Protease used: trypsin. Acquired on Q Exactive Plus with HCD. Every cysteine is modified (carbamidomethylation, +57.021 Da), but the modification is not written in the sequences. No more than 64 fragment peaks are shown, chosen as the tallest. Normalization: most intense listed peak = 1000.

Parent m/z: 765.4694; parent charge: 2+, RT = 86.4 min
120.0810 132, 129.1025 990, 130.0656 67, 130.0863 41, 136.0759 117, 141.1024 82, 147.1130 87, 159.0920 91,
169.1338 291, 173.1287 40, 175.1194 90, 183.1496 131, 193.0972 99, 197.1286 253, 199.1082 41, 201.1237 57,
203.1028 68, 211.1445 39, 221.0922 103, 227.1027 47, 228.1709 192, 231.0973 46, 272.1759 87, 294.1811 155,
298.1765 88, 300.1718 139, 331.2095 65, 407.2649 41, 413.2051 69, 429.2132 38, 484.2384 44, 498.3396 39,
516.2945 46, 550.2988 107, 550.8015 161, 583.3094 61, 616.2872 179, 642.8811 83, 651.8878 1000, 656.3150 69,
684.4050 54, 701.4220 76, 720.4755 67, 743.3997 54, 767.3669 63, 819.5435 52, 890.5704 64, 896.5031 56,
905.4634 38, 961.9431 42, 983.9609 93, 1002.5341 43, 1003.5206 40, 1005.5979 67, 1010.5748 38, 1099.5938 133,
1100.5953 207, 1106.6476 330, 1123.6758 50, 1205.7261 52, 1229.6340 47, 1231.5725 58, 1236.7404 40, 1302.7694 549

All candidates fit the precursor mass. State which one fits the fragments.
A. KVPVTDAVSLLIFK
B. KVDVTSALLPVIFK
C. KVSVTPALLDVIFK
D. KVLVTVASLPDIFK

Best fit: A

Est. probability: 99%
Fragment ions: 120.08: imm. F | 129.10: y1-H2O | 130.09: y1-NH3 | 147.11: y1 | 169.13: int VP-CO | 173.13: int VT-CO | 197.13: int VP | 201.12: int VT | 211.14: b2-NH3 | 228.17: b2 | 294.18: y2 | 298.18: int PVT | 407.26: y3 | 413.21: int PVTD | 484.24: int PVTDA | 583.31: int PVTDAV | 642.88: y12-H2O 2+ | 651.89: y12 2+ | 701.42: y13 2+ | 819.54: y7 | 890.57: y8 | 1005.60: y9 | 1106.65: y10 | 1123.68: b11 | 1205.73: y11 | 1302.77: y12